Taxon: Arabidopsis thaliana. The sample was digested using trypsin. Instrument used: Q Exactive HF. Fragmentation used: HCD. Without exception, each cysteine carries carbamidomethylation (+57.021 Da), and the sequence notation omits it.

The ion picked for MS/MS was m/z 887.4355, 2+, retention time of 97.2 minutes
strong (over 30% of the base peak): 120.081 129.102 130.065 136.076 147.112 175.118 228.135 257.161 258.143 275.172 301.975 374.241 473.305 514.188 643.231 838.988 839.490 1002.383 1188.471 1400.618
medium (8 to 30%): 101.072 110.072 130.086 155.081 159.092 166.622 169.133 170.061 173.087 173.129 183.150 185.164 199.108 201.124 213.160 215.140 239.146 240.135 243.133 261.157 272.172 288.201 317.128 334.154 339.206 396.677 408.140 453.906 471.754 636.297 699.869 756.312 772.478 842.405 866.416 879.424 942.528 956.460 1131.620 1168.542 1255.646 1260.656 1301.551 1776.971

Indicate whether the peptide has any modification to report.
Nope.

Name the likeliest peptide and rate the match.
  DSSSHELMDWLVVQK [0.90]

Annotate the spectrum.
147.112 y1, 275.172 y2, 374.241 y3, 473.305 y4, 772.478 y6, 1131.620 y9, 1260.656 y10, 514.188 b5, 643.231 b6, 756.312 b7, 1002.383 b9, 1188.471 b10, 1301.551 b11, 1400.618 b12, 129.102 y1-H2O, 130.086 y1-NH3, 257.161 y2-H2O, 258.143 y2-NH3, 185.164 int(LV-CO), 213.160 int(LV), 215.140 int(EL-CO), 228.135 int(VQ), 243.133 int(EL), 101.072 imm Q, 110.072 imm H, 159.092 imm W

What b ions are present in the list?
b5, b6, b7, b9, b10, b11 and b12.

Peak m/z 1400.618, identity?
The ion b12 gives the peak at m/z 1400.618; it corresponds to the first 12 residues (DSSSHELMDWLV), charge 1+.

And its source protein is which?
Probable xyloglucan galactosyltransferase GT14 (GT14, Q84R16), residues 208 to 222 (other genes whose proteins hold it: 4).

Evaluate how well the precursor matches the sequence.
The computed m/z is 887.4274; the error is therefore +9.1 ppm.